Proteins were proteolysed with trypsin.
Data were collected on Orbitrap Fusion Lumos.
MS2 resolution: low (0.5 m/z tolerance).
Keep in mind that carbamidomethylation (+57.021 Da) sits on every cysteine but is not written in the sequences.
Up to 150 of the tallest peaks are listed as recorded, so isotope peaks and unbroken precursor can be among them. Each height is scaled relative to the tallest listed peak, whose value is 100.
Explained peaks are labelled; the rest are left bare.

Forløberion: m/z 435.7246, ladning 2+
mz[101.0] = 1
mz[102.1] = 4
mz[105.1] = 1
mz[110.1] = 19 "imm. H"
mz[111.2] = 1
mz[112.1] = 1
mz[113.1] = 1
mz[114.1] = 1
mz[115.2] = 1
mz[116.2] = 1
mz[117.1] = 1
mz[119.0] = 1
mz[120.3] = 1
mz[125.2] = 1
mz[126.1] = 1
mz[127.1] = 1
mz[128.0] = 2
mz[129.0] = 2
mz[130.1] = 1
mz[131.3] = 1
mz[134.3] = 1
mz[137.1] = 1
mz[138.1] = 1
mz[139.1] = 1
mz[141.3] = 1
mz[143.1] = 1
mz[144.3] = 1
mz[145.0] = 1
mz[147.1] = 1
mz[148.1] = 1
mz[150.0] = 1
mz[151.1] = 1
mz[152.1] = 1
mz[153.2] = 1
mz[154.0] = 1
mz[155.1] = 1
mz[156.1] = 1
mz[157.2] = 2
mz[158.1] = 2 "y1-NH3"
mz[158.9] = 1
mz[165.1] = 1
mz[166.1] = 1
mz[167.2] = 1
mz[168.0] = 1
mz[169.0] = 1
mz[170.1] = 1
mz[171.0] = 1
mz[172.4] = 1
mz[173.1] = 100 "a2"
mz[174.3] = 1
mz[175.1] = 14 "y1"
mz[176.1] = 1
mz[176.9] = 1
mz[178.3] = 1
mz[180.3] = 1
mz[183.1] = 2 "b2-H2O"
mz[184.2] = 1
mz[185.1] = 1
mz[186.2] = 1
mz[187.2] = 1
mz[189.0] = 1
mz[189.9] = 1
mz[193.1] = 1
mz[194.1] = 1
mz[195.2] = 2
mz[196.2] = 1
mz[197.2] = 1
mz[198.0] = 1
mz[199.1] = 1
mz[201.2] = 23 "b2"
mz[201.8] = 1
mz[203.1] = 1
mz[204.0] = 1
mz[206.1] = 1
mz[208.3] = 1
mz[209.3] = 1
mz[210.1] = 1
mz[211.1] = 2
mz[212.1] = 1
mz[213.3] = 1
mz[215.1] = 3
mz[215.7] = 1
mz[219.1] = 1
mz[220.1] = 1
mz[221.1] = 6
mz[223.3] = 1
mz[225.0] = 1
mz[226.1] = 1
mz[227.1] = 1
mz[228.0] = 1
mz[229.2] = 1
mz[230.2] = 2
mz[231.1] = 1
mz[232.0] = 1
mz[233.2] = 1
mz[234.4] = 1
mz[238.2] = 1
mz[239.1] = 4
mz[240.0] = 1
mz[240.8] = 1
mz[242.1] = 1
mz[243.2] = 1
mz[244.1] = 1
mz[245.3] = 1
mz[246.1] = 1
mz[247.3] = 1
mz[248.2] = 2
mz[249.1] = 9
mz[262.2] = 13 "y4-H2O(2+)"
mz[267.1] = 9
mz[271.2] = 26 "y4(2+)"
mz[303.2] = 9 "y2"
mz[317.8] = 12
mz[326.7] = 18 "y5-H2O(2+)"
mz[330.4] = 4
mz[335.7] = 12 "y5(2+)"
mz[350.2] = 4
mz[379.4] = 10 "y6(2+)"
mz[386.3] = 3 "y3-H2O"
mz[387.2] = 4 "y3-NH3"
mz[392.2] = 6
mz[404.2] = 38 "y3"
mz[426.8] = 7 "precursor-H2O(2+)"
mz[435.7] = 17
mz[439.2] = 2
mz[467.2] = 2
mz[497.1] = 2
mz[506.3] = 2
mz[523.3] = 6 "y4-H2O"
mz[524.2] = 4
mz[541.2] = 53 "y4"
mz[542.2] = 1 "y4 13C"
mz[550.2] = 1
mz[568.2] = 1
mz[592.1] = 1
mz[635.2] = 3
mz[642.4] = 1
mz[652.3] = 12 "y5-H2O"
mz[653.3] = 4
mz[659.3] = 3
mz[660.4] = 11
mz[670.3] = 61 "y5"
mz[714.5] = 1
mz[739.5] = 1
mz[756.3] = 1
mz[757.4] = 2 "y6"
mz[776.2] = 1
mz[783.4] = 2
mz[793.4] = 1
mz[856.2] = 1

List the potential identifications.
LSEHTQR (confidence 0.98)

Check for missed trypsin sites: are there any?
There are none.

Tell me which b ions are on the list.
b2.

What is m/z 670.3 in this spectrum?
m/z 670.3 = y5; the last 5 residues (EHTQR), charge 1+.

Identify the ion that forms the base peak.
Ion a2 is the peak at m/z 173.1: the first 2 residues (LS), charge 1+, minus CO.